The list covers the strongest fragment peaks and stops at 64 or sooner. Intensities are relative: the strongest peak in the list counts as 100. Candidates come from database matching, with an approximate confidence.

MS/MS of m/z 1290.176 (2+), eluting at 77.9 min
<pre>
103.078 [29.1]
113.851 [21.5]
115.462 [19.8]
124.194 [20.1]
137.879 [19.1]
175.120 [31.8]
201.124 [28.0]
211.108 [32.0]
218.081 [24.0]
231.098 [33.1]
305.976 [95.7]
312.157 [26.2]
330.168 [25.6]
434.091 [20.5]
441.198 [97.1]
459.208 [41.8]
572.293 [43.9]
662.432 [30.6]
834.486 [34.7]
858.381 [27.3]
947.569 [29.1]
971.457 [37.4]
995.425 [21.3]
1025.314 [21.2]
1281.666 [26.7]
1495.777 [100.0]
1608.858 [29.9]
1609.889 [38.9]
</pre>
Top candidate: (+42.01)-SVTELNGDIITNTMTLGDIVFKR (prob. 40%)
Measured neutral mass: 2578.337 Da
Fragment matches: 175.120 y1, 201.124 a2, 211.108 b2-H2O, 231.098 int. TE, 312.157 b3-H2O, 330.168 b3, 441.198 b4-H2O, 459.208 b4, 572.293 b5, 662.432 y5, 834.486 y7, 858.381 b8, 947.569 y8, 971.457 b9, 1281.666 precursor-NH3 2+, 1495.777 y13, 1608.858 y14

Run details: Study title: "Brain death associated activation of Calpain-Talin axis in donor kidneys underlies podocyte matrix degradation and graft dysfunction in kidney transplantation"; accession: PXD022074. In terms of species, the sample is from Homo sapiens. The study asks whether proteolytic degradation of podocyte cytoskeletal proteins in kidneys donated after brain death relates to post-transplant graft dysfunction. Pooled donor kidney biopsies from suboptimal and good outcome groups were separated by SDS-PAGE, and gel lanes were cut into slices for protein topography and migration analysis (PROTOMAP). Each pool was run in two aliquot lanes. Conditions of this sample: run type: fraction series; material: kidney cortex biopsy, pooled; fraction: gel slice 23. Digestion: trypsin. The experiment used Q Exactive HF as its mass spectrometer.